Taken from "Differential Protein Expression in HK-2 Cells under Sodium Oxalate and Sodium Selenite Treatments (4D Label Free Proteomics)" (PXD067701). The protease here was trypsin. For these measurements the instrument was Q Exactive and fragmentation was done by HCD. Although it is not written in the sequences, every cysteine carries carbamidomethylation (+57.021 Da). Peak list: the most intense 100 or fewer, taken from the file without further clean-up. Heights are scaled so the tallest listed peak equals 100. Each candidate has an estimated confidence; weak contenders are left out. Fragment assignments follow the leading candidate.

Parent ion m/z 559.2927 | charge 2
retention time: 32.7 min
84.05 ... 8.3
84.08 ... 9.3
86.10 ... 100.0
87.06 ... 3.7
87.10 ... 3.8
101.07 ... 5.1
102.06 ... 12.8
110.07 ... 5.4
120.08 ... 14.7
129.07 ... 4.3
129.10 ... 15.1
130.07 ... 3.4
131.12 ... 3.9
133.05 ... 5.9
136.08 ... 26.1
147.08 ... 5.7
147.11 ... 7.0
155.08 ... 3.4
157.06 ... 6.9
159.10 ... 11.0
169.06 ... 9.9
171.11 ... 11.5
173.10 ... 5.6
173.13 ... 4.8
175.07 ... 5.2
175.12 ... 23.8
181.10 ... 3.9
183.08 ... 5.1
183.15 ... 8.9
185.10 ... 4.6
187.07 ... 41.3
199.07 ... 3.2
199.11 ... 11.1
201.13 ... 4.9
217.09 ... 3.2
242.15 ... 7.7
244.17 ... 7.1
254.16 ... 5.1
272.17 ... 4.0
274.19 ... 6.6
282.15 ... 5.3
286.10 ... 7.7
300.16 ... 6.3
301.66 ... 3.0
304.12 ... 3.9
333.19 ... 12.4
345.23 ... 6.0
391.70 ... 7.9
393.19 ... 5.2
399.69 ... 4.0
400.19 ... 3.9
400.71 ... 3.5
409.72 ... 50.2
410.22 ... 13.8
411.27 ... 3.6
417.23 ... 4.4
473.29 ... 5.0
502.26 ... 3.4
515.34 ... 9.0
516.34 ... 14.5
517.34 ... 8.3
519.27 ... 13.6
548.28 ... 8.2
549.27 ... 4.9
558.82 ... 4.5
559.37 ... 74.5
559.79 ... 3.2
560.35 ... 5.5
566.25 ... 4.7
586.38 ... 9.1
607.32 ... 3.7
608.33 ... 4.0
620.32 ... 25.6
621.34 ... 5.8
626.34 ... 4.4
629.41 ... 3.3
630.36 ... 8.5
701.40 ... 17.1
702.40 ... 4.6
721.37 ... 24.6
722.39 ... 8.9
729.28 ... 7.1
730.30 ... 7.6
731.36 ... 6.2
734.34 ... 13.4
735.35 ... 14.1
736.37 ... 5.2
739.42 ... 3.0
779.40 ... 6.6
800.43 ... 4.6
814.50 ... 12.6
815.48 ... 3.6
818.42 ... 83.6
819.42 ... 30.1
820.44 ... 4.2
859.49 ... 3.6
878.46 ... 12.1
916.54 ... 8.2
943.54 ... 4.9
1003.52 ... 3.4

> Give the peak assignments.
* 84.05 = imm(E-H2O)
* 86.10 = imm(L/I)
* 87.10 = imm(L/I) 13C
* 102.06 = a1
* 159.10 = imm(W)
* 169.06 = b2-H2O
* 171.11 = internal GL
* 175.12 = y1
* 187.07 = b2
* 199.11 = internal PT
* 272.17 = a3
* 282.15 = b3-H2O
* 300.16 = b3
* 301.66 = y5-H2O^2
* 333.19 = y3
* 400.71 = y7-H2O^2
* 409.72 = y7^2
* 410.22 = y7^2 13C
* 519.27 = y4
* 620.32 = y5
* 721.37 = y6
* 818.42 = y7
* 819.42 = y7 13C
* 820.44 = y7 13C2

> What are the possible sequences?
EGLPTTWGTR
P(correct): 0.99

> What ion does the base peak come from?
m/z 86.10 represents imm(L/I), namely the immonium ion of leucine or isoleucine.

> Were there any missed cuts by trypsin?
It has none.

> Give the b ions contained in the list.
b2 and b3.